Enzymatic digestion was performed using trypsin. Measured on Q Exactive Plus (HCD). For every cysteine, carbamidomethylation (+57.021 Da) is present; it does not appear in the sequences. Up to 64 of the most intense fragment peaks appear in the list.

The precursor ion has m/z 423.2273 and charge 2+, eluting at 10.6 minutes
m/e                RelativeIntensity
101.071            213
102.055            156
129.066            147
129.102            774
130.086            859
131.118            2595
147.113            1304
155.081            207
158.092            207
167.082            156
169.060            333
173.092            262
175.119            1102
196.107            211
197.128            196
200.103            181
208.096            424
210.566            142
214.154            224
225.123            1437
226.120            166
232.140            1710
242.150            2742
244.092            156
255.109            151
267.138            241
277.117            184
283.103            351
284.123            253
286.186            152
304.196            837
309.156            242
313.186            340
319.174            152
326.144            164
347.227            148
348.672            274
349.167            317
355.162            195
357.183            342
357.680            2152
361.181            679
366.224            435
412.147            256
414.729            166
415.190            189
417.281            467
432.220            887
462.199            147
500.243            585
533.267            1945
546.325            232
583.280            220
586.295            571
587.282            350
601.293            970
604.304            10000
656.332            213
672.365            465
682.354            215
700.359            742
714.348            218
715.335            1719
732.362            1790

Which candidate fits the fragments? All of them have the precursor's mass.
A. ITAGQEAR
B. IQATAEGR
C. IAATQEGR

B, IQATAEGR. Matched b and y ion counts: 2 for A, 10 for B and 4 for C.

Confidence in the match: firm, 99%
Fragment annotation: [(175.119, "y1"), (232.140, "y2"), (361.181, "y3"), (432.220, "y4"), (533.267, "y5"), (267.138, "y5(2+)"), (604.304, "y6"), (732.362, "y7"), (242.150, "b2"), (313.186, "b3"), (158.092, "y1-NH3"), (415.190, "y4-NH3"), (586.295, "y6-H2O"), (587.282, "y6-NH3"), (714.348, "y7-H2O"), (715.335, "y7-NH3"), (357.680, "y7-H2O(2+)"), (225.123, "b2-NH3"), (214.154, "a2"), (155.081, "AT-H2O internal"), (173.092, "AT internal"), (200.103, "QA internal"), (101.071, "immonium Q"), (102.055, "immonium E")]